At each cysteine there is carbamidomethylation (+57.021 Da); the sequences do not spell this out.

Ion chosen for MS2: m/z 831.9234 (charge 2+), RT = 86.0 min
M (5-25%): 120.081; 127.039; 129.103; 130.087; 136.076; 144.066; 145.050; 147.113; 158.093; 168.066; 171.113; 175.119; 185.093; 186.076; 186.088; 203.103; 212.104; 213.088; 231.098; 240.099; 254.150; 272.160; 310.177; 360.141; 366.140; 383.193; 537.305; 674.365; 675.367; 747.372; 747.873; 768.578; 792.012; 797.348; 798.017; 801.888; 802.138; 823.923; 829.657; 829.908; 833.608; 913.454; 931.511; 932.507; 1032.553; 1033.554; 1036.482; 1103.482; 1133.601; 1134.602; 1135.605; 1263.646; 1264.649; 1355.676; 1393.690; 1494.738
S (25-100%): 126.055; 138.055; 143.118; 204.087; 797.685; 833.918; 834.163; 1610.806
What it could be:
* GITEETTTGVHNLYK (prob. 99%)
Elemental formula: C72H115N19O26; Theoretical neutral mass: 1661.8261 Da; Precursor mass error: +3.7 ppm; Share of listed intensity explained: 20%; Backbone bonds with an ion: 9 of 14; Stretches of unproven order: G1-I2, T8-V10, N12-L13
Fragment matches: 129.103: y1-H2O | 130.087: y1-NH3 | 136.076: Y immonium | 143.118: a2 | 147.113: y1 | 171.113: b2 | 254.150: b3-H2O | 272.160: b3 | 310.177: y2 | 383.193: b4-H2O | 537.305: y4 | 674.365: y5 | 931.511: y8 | 1032.553: y9 | 1133.601: y10

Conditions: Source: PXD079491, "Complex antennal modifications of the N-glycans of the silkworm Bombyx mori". The sample was taken from Bombyx mori. Sample conditions: extract: HILIC glycopeptide enrichment, trypsin in-solution digest. The protease here was trypsin. MS/MS on Q Exactive HF, fragmentation by HCD.